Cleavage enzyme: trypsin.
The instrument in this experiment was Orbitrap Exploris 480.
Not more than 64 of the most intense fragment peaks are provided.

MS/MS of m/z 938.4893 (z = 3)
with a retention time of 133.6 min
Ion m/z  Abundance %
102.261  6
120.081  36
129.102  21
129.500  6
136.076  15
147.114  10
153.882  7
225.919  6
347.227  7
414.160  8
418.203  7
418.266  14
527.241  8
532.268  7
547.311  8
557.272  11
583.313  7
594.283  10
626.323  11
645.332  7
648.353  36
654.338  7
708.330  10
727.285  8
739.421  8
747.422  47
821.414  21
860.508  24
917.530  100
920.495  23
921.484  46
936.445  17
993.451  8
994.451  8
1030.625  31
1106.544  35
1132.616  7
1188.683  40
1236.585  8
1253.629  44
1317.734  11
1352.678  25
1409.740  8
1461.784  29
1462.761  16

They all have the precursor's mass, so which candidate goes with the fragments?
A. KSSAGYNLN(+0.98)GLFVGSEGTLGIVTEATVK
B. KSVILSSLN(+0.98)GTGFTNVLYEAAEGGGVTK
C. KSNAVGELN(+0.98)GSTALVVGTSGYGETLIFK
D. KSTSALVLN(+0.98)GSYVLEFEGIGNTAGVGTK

A, which is KSSAGYNLN(+0.98)GLFVGSEGTLGIVTEATVK. Matched b and y ions stand at 20 for A, 2 for B, 1 for C and 2 for D.

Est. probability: 0.99
Labelled peaks:
- 917.530: y9
- 747.422: y7
- 1253.629: b12
- 1188.683: y12
- 648.353: y6
- 120.081: Imm-F
- 1106.544: b11
- 1030.625: y10
- 1461.784: y15
- 1352.678: b13
- 860.508: y8
- 821.414: b8
- 129.102: y1-18
- 936.445: b9
- 136.076: Imm-Y
- 418.266: y4
- 1317.734: y13
- 708.330: b7
- 594.283: b6
- 147.114: y1
- 1236.585: b12-17
- 547.311: y5
- 994.451: b10 isotope
- 993.451: b10
- 347.227: y3